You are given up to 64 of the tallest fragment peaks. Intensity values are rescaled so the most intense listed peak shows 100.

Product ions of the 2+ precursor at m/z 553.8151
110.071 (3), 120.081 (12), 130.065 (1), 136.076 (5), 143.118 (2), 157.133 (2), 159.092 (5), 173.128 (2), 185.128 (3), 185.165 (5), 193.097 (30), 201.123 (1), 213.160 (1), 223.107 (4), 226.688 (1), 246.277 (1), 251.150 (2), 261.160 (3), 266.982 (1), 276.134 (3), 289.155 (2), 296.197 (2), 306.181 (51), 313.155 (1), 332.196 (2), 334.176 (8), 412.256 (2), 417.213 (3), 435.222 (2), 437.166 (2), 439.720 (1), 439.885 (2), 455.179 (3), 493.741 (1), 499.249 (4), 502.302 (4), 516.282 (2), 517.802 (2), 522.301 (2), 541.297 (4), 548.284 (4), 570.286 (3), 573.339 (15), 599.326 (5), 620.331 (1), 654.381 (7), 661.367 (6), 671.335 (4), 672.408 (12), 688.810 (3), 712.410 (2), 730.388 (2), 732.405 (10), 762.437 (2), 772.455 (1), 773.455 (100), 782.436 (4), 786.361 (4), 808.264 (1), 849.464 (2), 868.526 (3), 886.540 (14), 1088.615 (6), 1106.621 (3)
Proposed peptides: no peptide assigned
Neutral mass: 1105.616 Da

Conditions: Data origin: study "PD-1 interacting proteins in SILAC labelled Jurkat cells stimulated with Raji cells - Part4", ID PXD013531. The biological material was derived from Homo sapiens. Sample details: strain: Jurkat T cells with heavy-labelled Raji B cells; material: PD-1-OST affinity-purified complexes from cell lysate; extract: Strep-Tactin affinity purification. The protease here was trypsin. The peptides were measured on Orbitrap Fusion Lumos. Fragments with a clear isotope pattern were recalculated as singly charged ions.